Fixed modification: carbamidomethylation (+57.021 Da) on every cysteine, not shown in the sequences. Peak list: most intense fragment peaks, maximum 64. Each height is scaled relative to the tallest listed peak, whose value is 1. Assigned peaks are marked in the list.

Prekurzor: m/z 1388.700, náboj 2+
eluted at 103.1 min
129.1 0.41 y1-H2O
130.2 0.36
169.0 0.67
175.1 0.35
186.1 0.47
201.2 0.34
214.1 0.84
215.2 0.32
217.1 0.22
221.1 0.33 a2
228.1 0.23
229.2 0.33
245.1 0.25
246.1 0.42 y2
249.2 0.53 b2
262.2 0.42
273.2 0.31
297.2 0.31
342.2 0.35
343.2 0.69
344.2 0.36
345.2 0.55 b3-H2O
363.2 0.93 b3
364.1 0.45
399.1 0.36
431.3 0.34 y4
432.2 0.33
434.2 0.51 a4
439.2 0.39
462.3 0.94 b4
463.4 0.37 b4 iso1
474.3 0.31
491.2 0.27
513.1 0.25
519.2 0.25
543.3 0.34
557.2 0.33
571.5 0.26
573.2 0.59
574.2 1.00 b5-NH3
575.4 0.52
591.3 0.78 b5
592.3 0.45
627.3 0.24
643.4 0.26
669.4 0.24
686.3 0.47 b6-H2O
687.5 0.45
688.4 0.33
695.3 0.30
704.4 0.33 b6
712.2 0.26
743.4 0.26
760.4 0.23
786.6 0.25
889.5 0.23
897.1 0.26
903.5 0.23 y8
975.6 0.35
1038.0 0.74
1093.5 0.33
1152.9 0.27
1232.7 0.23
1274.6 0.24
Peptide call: TFNVEIPAIPYEELEKLDDEGQVK (0.90)
PTMs: none
Chemical formula: C125H194N28O43
Theoretical neutral mass: 2775.3855 Da
Backbone bonds with an ion: 8 of 23
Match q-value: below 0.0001
Precursor neutral mass: 2775.385 Da
Residues the ladder does not order: T1-F2, P7-K16, L17-E20, G21-Q22, V23-K24

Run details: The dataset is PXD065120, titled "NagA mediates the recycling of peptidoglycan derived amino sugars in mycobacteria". Sampled organism(s): Mycolicibacterium smegmatis. The sample: material: whole cells; medium: Middlebrook 7H9; time: mid-exponential phase (OD600 0.8); genotype: wild type. Digest: trypsin. For these measurements the instrument was Orbitrap Fusion. Fragment tolerance: 0.5 m/z.